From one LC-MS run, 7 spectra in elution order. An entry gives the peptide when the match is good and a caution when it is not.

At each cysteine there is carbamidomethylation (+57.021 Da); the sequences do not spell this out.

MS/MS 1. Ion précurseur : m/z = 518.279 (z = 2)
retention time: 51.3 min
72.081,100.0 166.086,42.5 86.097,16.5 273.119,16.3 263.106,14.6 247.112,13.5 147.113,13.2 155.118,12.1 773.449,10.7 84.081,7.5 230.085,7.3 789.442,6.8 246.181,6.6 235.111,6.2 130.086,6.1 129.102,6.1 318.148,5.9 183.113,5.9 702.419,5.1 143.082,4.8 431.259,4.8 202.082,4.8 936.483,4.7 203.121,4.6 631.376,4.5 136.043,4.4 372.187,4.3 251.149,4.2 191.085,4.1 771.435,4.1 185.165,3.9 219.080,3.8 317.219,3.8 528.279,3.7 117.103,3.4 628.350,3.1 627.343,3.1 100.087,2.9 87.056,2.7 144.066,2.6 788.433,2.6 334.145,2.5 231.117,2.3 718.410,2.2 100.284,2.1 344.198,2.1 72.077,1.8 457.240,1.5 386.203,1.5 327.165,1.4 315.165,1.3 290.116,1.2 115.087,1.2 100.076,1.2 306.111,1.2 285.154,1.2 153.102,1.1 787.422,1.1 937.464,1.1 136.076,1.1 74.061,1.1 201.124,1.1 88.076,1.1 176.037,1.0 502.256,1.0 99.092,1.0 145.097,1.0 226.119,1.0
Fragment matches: {"y1": 147.113, "y2": 246.181, "y3": 317.219, "y4": 431.259, "y6": 631.376, "y7": 702.419, "y8": 773.449, "y9": 936.483, "b2": 263.106, "b3": 334.145, "y1-H2O": 129.102, "y1-NH3": 130.086, "a2": 235.111, "int(AA-CO)": 115.087, "int(AA)": 143.082, "int(LS-H2O)": 183.113, "int(LS)": 201.124, "int(SN)": 202.082, "int(SNA)": 273.119, "int(NAV)": 285.154, "int(M[Dioxidation]AA)": 306.111, "int(LSN)": 315.165, "int(SNAV)": 372.187, "int(ALSN)": 386.203, "imm V": 72.081, "imm K-NH3": 84.081, "imm L/I": 86.097, "imm N": 87.056}
Shortlist: {"VM[Dioxidation]AALSNAVK": "strong"}
Monoisotopic mass: 1034.5430 Da

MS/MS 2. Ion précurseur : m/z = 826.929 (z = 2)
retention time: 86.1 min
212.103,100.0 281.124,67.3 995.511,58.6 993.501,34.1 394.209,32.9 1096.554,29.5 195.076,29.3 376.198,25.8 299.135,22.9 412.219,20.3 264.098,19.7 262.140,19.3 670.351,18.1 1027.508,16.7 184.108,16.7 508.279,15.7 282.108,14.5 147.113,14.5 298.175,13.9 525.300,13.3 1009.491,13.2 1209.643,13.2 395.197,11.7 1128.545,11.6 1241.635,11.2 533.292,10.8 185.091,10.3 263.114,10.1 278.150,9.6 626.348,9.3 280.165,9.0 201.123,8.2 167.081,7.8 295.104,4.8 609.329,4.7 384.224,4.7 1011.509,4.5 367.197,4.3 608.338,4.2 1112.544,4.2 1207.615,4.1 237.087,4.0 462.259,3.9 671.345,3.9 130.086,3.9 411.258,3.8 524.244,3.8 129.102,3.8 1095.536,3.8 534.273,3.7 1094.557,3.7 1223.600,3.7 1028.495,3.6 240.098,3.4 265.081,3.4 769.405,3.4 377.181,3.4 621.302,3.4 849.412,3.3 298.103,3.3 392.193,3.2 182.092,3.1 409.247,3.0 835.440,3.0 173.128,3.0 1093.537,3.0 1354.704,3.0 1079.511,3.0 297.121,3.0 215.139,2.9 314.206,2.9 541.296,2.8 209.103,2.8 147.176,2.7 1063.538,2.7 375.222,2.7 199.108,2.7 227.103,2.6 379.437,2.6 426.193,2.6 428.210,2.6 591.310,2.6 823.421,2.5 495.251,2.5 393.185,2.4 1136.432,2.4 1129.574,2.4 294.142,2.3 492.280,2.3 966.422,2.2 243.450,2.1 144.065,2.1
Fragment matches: {"y1": 147.113, "y8": 1011.509, "y9": 1112.544, "y11": 1354.704, "b2": 185.091, "b3": 298.175, "b4": 412.219, "y1-H2O": 129.102, "y1-NH3": 130.086, "y8-H2O": 993.501, "y9-NH3": 1095.536, "y10-NH3": 1223.600, "b2-H2O": 167.081, "b3-H2O": 280.165, "b4-H2O": 394.209, "b4-NH3": 395.197, "a4": 384.224}
Shortlist: {"SPLNKTQVHESFHK picked at isotope +1": "very strong"}
Monoisotopic mass: 1650.8478 Da

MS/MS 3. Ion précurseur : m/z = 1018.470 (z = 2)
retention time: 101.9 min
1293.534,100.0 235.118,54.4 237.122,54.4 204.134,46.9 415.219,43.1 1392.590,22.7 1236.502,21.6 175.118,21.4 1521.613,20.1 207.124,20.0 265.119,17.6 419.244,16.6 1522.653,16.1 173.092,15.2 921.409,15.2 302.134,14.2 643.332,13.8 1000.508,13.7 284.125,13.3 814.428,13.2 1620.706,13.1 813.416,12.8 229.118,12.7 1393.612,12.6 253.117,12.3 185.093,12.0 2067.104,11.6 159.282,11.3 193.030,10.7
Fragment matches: {"y1": 175.118, "y3": 419.244, "y8": 921.409, "y11": 1236.502, "y12": 1293.534, "y13": 1392.590, "y15": 1620.706, "b2": 173.092, "b3": 302.134, "b4": 415.219, "b6": 643.332, "b3-H2O": 284.125, "int(VE)": 229.118}
Shortlist: {"ATELVEVGGEEGENSDLMR picked at isotope +1": "very strong"}
Monoisotopic mass: 2033.9212 Da

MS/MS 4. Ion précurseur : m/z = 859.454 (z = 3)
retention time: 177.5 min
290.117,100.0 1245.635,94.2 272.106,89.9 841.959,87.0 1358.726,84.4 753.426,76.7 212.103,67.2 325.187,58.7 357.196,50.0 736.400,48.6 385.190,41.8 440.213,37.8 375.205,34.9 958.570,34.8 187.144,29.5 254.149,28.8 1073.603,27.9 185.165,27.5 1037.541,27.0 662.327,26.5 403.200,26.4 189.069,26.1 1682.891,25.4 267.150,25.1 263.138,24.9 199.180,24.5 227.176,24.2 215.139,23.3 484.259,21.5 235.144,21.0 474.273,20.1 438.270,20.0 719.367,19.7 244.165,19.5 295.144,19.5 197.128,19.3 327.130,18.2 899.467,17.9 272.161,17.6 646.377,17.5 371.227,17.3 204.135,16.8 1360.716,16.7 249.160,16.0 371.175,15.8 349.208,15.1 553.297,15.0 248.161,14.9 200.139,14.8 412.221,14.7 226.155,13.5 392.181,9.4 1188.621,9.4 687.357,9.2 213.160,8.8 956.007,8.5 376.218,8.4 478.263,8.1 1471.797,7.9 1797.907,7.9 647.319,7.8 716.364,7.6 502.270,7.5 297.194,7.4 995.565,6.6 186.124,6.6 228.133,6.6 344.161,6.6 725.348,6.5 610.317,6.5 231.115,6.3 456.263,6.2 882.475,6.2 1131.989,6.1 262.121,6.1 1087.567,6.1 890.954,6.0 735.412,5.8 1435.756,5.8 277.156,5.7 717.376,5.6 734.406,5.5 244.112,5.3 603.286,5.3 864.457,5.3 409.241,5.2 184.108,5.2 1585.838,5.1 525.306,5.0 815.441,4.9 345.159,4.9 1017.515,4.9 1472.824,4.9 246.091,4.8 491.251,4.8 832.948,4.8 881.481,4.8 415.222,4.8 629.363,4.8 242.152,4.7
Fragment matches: {"y2": 248.161, "y3": 349.208, "y6": 646.377, "y9": 958.570, "y10": 1073.603, "y11": 1188.621, "y12": 1245.635, "y13": 1358.726, "y14": 1471.797, "y14(2+)": 736.400, "y15": 1585.838, "y16": 1682.891, "y16(2+)": 841.959, "y17": 1797.907, "y17(2+)": 899.467, "y18(2+)": 956.007, "y19(2+)": 1037.541, "y23(3+)": 815.441, "b2": 189.069, "b3": 290.117, "b4": 403.200, "b5": 502.270, "y16-H2O(2+)": 832.948, "y17-NH3(2+)": 890.954, "b3-H2O": 272.106, "b4-H2O": 385.190, "b5-H2O": 484.259, "b6-H2O": 647.319, "a3": 262.121, "a4": 375.205, "a5": 474.273, "int(PN-CO)": 184.108, "int(IV-CO)": 185.165, "int(TI-CO)": 187.144, "int(TI-H2O)": 197.128, "int(II-CO)": 199.180, "int(NI-CO)": 200.139, "int(PN)": 212.103, "int(IV)": 213.160, "int(TI)": 215.139, "int(II)": 227.176, "int(NI)": 228.133, "int(VY-CO)": 235.144, "int(YL-CO)": 249.160, "int(GTI-H2O)": 254.149, "int(VY)": 263.138, "int(GTI)": 272.161, "int(YL)": 277.156, "int(PNI)": 325.187, "int(DPN)": 327.130, "int(GTIV)": 371.227, "int(YLD)": 392.181, "int(PNII)": 438.270, "int(LDPN)": 440.213, "int(VYLD)": 491.251, "int(PNIIGD)": 610.317}
Shortlist: {"MGTIVYLDPNIIGDDVGRPSLTTK picked at isotope +1": "very strong"}
Monoisotopic mass: 2574.3363 Da

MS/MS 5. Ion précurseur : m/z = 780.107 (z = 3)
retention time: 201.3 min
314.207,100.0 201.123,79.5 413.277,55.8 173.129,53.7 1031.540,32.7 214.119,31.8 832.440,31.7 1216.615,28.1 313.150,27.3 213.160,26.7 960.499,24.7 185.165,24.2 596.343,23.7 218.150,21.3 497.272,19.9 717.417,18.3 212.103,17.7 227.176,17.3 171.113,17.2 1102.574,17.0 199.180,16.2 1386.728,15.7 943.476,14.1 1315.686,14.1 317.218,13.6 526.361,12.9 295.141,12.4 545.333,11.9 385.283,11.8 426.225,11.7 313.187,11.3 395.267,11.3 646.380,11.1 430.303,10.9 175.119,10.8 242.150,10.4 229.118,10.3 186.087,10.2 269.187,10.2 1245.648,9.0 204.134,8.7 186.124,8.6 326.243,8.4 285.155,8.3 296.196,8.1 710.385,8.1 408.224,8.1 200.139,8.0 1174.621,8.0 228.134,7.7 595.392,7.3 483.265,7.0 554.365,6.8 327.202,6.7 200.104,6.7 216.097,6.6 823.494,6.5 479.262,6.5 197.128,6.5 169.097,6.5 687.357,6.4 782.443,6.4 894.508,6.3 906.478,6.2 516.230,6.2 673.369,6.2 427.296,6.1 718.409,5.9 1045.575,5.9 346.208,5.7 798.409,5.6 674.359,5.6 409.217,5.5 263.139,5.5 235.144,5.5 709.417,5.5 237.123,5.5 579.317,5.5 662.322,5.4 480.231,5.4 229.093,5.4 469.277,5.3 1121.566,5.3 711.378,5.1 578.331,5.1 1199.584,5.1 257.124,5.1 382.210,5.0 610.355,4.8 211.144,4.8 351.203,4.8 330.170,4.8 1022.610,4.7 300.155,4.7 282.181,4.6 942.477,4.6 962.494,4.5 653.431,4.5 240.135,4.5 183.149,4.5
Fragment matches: {"y2": 218.150, "y3": 317.218, "y4": 430.303, "y5": 545.333, "y6": 646.380, "y7": 717.417, "y8": 832.440, "y9": 960.499, "y10": 1031.540, "y11": 1102.574, "y12": 1216.615, "y13": 1315.686, "y14": 1386.728, "y18(2+)": 906.478, "b2": 201.123, "b3": 314.207, "b4": 413.277, "b5": 526.361, "y2-H2O": 200.139, "y9-NH3": 943.476, "y12-NH3": 1199.584, "b3-H2O": 296.196, "b4-H2O": 395.267, "a2": 173.129, "a4": 385.283, "int(AV)": 171.113, "int(IP-CO)": 183.149, "int(LV-CO)": 185.165, "int(NA)": 186.087, "int(VN-CO)": 186.124, "int(LL-CO)": 199.180, "int(AQ)": 200.104, "int(IP)": 211.144, "int(PN)": 212.103, "int(LV)": 213.160, "int(VN)": 214.119, "int(NT)": 216.097, "int(LL)": 227.176, "int(DL)": 229.118, "int(NAA)": 257.124, "int(AVN)": 285.155, "int(PNT-H2O)": 295.141, "int(PNT)": 313.150, "int(LLV)": 326.243, "int(PNTLA)": 497.272, "int(PNTLAV)": 596.343}
Shortlist: {"SLLVIPNTLAVNAAQDATDLVAK picked at isotope +1": "very strong"}
Monoisotopic mass: 2336.2951 Da

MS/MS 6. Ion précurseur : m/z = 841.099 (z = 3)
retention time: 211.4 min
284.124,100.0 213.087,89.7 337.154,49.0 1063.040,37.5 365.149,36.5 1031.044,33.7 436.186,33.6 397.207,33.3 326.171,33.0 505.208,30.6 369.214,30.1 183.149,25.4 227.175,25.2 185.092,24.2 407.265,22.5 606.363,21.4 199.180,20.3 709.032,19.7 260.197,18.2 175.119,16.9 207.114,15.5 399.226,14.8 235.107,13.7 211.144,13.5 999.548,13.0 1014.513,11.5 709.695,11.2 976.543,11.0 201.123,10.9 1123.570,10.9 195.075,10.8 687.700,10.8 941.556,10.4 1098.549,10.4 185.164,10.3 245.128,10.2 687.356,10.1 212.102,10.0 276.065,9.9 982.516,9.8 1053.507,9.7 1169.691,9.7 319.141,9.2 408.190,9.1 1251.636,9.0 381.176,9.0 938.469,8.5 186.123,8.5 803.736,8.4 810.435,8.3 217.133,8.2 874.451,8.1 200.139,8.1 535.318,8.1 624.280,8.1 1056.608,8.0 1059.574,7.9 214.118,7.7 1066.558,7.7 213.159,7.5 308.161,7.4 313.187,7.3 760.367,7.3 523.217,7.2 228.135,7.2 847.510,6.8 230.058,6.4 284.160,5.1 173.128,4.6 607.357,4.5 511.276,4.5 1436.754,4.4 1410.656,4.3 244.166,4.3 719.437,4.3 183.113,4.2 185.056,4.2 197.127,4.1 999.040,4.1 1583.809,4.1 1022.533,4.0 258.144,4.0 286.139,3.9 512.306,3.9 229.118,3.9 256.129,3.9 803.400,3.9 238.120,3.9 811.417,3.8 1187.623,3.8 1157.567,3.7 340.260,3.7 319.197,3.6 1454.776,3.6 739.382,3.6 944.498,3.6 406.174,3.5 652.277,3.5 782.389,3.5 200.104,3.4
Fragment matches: none made
Shortlist: not identified

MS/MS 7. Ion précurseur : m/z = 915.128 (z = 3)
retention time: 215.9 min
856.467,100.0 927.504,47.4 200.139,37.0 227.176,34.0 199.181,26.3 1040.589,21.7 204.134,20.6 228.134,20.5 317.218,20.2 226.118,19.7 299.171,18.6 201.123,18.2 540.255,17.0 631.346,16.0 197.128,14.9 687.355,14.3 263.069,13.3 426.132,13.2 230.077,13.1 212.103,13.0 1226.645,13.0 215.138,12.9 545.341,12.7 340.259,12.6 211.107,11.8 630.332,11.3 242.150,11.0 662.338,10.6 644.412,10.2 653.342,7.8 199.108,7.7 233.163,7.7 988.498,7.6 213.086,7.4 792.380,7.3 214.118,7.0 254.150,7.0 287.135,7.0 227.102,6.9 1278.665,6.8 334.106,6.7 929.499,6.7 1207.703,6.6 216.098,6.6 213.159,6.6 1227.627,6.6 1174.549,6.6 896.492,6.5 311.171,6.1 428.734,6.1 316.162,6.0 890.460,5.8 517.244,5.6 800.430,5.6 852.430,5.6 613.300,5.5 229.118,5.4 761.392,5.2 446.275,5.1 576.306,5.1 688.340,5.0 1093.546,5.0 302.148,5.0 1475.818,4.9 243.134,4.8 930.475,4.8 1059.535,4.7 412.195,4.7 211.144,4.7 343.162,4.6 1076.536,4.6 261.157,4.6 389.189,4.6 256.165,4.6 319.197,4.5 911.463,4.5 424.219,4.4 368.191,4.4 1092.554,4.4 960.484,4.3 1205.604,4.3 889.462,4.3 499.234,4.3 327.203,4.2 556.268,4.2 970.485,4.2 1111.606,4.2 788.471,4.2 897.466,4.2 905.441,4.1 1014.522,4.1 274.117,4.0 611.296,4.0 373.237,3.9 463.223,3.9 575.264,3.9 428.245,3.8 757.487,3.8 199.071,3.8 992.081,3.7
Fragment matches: {"y2": 204.134, "y3": 317.218, "y5": 631.346, "y7": 856.467, "y7(2+)": 428.734, "y8": 927.504, "y9": 1040.589, "y10": 1111.606, "y11": 1226.645, "y22(2+)": 1278.665, "b3": 299.171, "b5": 517.244, "b6": 630.332, "b7": 687.355, "b8": 800.430, "b10": 1092.554, "b11": 1205.604, "y4-NH3": 428.245, "b4-H2O": 368.191, "b5-H2O": 499.234, "b6-NH3": 613.300, "b9-H2O": 911.463, "int(ALA)": 256.165, "int(M[Oxidation]DA)": 334.106, "int(PQW)": 412.195, "int(YM[Oxidation]D)": 426.132, "int(PQWQ)": 540.255, "int(PQWQL)": 653.342}
Shortlist: {"GQISMLGLEYLYM[Oxidation]DALAPQWQLGK picked at isotope +2": "very strong"}
Monoisotopic mass: 2740.3604 Da

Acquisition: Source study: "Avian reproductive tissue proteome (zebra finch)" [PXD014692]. The biological source of the sample is Taeniopygia guttata. Recorded for this sample: run type: fraction series; extract: RIPA buffer protein extract, SDS-PAGE in-gel tryptic digest. Proteins were digested with trypsin. Instrument = Q Exactive; fragmentation = HCD.